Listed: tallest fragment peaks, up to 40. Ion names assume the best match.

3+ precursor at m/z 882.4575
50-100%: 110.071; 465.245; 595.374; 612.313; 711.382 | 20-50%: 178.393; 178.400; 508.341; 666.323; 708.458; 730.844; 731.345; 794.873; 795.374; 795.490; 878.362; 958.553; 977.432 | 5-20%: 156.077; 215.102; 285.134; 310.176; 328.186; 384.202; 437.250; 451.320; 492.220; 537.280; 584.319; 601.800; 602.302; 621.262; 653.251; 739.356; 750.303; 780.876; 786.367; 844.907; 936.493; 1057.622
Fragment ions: 451.320 y1, 508.341 y2, 595.374 y3, 708.458 y4, 795.490 y5, 958.553 y6, 1057.622 y7, 215.102 b2, 328.186 b3, 465.245 b4, 612.313 b5, 711.382 b6, 936.493 b8, 537.280 b9^2, 601.800 b10^2, 666.323 b11^2, 730.844 b12^2, 794.873 b13^2, 310.176 b3-H2O, 437.250 a4, 584.319 a5, 285.134 int. HF, 384.202 int. HFV, 492.220 int. PQHE, 621.262 int. PQHEE, 750.303 int. PQHEEE, 110.071 H immonium, 602.302 b10^2 isotope, 731.345 b12^2 isotope, 795.374 b13^2 isotope
Putative peptide: (+42.01)-ATLHFVPQHEEEQVYSISGK(+304.21)
Match confidence: very strong, 99%
Other candidates: none
Modified residues: acetylation on the N-terminus and a TMTpro tag on K20
Formula: C113[13C]7H182N28[15N]2O37
Calculated mass: 2644.3458 Da
Intensity explained: 83%
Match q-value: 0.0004
From protein: Ran GTPase-activating protein 1 (RNA1, P11745)
Precursor neutral mass: 2644.351 Da
Residues the ladder does not order: A1-T2, P7-Q8

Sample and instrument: Sample species: Saccharomyces cerevisiae. Cells harvested by centrifugation, rinsed with 20% TCA, digested, TMT-labelled and multiplexed; proteome and phosphopeptide-enriched fractions analysed on Orbitrap Fusion Lumos and Orbitrap Eclipse. The sample: strain: W303; material: cells; genotype: wild type; medium: YEPD (yeast extract, peptone, glucose); method: TMT isobaric labelling. Protease: trypsin. Ion dissociation was performed by HCD.